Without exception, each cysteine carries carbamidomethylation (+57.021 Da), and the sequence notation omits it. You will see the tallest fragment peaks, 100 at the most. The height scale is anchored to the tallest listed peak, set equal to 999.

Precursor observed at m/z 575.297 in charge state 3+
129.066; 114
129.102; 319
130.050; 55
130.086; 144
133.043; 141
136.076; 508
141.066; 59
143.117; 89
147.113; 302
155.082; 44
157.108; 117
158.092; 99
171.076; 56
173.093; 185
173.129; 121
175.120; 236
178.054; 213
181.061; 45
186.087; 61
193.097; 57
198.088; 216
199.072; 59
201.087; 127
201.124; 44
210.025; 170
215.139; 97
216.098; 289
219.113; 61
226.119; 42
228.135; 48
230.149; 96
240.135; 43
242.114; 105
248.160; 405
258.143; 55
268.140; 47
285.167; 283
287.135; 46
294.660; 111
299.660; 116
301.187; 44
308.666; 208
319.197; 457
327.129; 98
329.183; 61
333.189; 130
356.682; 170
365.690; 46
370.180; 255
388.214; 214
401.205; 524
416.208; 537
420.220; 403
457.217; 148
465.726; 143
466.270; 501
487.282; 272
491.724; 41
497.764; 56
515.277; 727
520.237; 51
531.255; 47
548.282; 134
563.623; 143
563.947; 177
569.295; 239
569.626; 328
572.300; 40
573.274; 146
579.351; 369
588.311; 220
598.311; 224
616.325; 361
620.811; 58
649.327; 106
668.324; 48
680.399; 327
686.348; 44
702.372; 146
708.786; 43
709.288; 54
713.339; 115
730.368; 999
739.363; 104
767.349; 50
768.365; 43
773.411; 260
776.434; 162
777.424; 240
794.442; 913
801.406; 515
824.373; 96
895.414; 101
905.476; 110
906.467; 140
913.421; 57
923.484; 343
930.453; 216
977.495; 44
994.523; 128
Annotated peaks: 730.368 -> b6, 794.442 -> y7, 515.277 -> b4, 416.208 -> b3, 401.205 -> b7^2, 801.406 -> b7, 466.270 -> y4, 319.197 -> y3, 248.160 -> y2, 579.351 -> y5, 616.325 -> b5, 923.484 -> y8, 569.626 -> p-17^3, 680.399 -> y6, 129.102 -> y1-18, 147.113 -> y1, 216.098 -> internal TN, 285.167 -> b2, 487.282 -> a4, 773.411 -> a7, 569.295 -> p-18^3, 598.311 -> b5-18, 198.088 -> internal TN-18, 930.453 -> b8, 388.214 -> a3, 308.666 -> b5^2, 173.093 -> internal AT, 356.682 -> b6-18^2, 776.434 -> y7-18, 457.217 -> b8-17^2, 573.274 -> b10^2, 702.372 -> a6, 130.086 -> y1-17, 465.726 -> b8^2, 906.467 -> y8-17, 994.523 -> y9, 201.087 -> internal AE, 173.129 -> internal VT-28, 299.660 -> b5-18^2, 713.339 -> b6-17, 905.476 -> y8-18, 158.092 -> internal NA-28, 215.139 -> internal TL, 230.149 -> y2-18, 219.113 -> internal FA, 329.183 -> internal NTL, 186.087 -> internal NA, 620.811 -> b11-18^2, 913.421 -> b8-17, 497.764 -> y9^2, 258.143 -> b4^2, 268.140 -> b2-17, 287.135 -> internal TNA, 365.690 -> b6^2, 301.187 -> y3-18, 155.082 -> internal AT-18, 977.495 -> y9-17, 201.124 -> internal VT
Candidate: RQMVTNAENTLFATK - 99%
Mods: none | Monoisotopic mass: 1722.8723 Da | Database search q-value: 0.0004 | Source protein: Heat shock 70 kDa protein, mitochondrial (mhsp70, Q8I0H7) | Protein positions: 84-98 | Measured neutral mass: 1722.869 Da | Residues the ladder does not order: R1-Q2

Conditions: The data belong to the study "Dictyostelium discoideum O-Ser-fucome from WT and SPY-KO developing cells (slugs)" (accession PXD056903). In terms of species, the sample is from Dictyostelium discoideum. Sample conditions: strain: AX3; genotype: wild type; treatment: immunoprecipitation with anti-O-Ser-fucose antibody; extract: anti-FOS immunoprecipitate. Enzyme: trypsin. Note that the data were acquired on Q Exactive Plus with HCD fragmentation.